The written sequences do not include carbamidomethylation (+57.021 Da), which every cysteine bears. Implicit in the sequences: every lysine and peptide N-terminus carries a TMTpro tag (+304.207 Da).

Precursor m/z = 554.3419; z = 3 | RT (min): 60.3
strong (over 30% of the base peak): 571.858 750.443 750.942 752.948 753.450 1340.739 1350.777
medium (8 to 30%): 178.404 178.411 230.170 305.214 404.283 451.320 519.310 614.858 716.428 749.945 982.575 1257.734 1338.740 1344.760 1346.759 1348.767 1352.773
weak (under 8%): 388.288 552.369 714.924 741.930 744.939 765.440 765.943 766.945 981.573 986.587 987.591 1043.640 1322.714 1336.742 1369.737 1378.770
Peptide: unknown
Neutral mass: 1660.004 Da

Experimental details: Sampled organism(s): Homo sapiens. Enzyme: trypsin. Fragmentation was carried out by HCD, with Orbitrap Fusion Lumos as the instrument.